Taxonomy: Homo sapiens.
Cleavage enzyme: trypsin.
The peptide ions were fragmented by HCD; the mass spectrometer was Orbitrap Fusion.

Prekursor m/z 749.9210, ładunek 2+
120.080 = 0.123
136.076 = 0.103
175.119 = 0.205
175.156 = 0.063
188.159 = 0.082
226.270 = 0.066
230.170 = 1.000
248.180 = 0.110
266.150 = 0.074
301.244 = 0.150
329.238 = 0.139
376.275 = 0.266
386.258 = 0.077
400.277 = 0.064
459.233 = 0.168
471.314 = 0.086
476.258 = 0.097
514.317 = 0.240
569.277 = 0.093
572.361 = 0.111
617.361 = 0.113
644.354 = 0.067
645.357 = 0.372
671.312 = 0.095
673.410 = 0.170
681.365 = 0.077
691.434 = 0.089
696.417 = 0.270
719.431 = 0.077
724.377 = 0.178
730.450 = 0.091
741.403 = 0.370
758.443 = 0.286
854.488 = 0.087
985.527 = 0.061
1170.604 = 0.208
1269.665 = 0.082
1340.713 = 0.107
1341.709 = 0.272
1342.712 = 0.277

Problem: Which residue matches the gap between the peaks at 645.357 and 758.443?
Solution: The gap amounts to 113.086; the matching residue is leucine or isoleucine (L/I) at residue mass 113.084.

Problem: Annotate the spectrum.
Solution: 120.080 is immonium F, 175.119 is y1, 230.170 is cleaved tag, 266.150 is internal PPA, 301.244 is a1, 329.238 is b1, 386.258 is b2, 459.233 is y4-NH3, 476.258 is y4, 514.317 is b3, 617.361 is a4, 644.354 is y6, 645.357 is b4, 724.377 is y7-NH3, 730.450 is a5, 741.403 is y7, 758.443 is b5, 854.488 is y8, 985.527 is y9, 1170.604 is y11

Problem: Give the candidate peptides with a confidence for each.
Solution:
1. [TMT6plex]-VGQMLPPAPGFR 0.99

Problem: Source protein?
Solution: Protein PAT1 homolog 1 (PATL1, Q86TB9), residues 305 to 316.

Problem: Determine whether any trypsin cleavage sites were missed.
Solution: It has none.